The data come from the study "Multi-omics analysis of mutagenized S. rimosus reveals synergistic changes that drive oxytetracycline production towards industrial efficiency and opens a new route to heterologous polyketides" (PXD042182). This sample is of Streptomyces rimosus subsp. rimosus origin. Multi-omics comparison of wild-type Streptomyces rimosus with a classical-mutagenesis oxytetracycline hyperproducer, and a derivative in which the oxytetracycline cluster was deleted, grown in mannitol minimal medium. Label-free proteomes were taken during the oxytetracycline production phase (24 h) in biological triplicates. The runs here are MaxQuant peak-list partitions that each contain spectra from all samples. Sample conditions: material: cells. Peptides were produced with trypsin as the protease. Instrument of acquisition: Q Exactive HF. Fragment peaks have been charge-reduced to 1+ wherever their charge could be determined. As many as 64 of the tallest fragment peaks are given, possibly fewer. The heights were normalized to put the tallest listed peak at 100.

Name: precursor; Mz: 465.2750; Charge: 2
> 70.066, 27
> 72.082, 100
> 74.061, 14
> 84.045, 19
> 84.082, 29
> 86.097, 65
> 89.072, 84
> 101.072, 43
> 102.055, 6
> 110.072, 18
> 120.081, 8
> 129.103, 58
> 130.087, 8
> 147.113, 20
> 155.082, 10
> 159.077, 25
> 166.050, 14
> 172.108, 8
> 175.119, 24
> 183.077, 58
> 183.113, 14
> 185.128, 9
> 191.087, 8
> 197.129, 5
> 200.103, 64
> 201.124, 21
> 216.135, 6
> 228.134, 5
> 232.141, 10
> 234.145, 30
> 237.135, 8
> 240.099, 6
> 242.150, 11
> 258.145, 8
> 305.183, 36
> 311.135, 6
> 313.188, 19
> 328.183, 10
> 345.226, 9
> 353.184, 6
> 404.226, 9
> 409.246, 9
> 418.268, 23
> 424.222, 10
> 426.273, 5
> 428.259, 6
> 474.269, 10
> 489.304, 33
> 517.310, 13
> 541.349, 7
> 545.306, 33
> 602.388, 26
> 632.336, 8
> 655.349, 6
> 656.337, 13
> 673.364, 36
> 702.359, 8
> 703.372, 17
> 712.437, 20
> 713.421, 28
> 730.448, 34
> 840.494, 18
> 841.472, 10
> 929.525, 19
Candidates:
#1 AQQLALASK 0.99
Theoretical neutral mass: 928.5342 Da | Mass error: +1.4 ppm | Matched intensity: 52% | Backbone bonds with an ion: 7 of 8
Annotated peaks:
84.05 → immonium Q-NH3
84.08 → immonium K-NH3
86.10 → immonium L/I
101.07 → immonium Q
129.10 → y1-H2O
130.09 → y1-NH3
147.11 → y1
172.11 → a2
183.08 → b2-NH3
200.10 → b2
201.12 → y4-NH3(2+)
216.14 → y2-H2O
234.15 → y2
305.18 → y3
311.14 → b3-NH3
313.19 → internal QLA
418.27 → y4
424.22 → b4-NH3
426.27 → internal QLAL
489.30 → y5
602.39 → y6
712.44 → y7-H2O
713.42 → y7-NH3
730.45 → y7
840.49 → y8-H2O
841.47 → y8-NH3